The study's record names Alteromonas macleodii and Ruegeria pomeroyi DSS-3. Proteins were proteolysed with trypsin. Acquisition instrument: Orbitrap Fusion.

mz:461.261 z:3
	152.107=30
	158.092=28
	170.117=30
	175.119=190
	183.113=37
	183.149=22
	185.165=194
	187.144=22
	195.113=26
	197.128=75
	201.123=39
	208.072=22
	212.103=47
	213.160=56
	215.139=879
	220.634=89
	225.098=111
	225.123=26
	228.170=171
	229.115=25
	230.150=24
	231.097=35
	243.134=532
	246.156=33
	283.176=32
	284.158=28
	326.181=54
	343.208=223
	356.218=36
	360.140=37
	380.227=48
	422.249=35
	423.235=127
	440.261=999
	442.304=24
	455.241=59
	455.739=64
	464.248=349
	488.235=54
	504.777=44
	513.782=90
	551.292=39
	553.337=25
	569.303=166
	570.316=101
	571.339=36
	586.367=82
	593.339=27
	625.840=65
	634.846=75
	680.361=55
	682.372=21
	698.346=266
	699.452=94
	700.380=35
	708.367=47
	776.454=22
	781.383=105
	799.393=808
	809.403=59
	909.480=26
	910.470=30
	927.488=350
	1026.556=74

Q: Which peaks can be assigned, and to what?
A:
y1 +R	175.119
y2 +A	246.156
y3 +P	343.208
y4 +P	440.261
y4 2+	220.634
y5 +E	569.303
y6 +E	698.346
y7 +T	799.393
y8 +K	927.488
y8 2+	464.248
y9 +V	1026.556
y9 2+	513.782
y11 2+ +EI	634.846
b2 +LE	243.134
b3 +I	356.218
y1-NH3	158.092
y3-NH3	326.181
y4-H2O	422.249
y4-NH3	423.235
y5-H2O	551.292
y7-H2O	781.383
y8-H2O	909.480
y8-NH3	910.470
y8-H2O 2+	455.241
y8-NH3 2+	455.739
y9-H2O 2+	504.777
y11-H2O 2+	625.840
b2-H2O	225.123
a2	215.139
internal IV-CO	185.165
internal PP	195.113
internal IV	213.160
internal VK	228.170
internal KT	230.150
internal TE	231.097
internal TEE	360.140
internal IVKT	442.304
internal KTEE	488.235

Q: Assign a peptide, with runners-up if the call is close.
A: LEIVKTEEPPAR
Match confidence: near certain

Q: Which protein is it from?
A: Electron transfer flavoprotein subunit beta (etfB, Q5LVI1, Ruegeria pomeroyi), residues 219 to 230.

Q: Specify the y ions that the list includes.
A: y1, y2, y3, y4, y5, y6, y7, y8, y9 and y11.